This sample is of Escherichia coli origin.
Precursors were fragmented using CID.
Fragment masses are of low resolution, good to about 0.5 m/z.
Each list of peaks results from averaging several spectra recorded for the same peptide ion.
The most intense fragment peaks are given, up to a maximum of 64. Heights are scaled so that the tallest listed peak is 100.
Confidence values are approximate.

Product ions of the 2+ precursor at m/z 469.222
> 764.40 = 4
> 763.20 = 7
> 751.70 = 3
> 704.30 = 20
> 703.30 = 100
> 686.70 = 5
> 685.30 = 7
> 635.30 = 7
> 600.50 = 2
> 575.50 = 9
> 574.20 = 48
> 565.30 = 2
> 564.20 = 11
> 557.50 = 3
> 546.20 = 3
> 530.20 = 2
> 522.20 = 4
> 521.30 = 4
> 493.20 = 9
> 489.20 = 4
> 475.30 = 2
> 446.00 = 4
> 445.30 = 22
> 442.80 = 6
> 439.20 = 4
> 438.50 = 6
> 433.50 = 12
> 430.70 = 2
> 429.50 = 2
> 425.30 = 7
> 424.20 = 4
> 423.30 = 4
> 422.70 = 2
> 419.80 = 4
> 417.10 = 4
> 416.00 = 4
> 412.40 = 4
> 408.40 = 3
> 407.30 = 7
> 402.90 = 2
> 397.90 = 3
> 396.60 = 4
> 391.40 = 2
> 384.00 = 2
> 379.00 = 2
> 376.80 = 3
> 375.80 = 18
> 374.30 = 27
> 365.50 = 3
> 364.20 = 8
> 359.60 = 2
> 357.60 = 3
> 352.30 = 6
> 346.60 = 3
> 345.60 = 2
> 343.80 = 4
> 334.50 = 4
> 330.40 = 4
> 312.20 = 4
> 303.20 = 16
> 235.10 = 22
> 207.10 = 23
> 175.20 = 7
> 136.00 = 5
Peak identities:
175.20  y1 +R
303.20  y2 +Q
374.30  y3 +A
445.30  y4 +A
574.20  y5 +E
703.30  y6 +E
235.10  b2 +AY
364.20  b3 +E
493.20  b4 +E
564.20  b5 +A
635.30  b6 +A
685.30  y6-H2O
475.30  b4-H2O
546.20  b5-H2O
207.10  a2
136.00  immonium Y
565.30  b5 13C
704.30  y6 13C
ID: AYEEAAQR
Conf.: almost certain, 99%
PTMs: none
Elemental formula: C39H60N12O15
Cleavages seen: 6 of 7
Protein: Esterase FrsA (frsA, P04335)
Position in protein: 156-163
Species: Escherichia coli
Stretches of unproven order: A1-Y2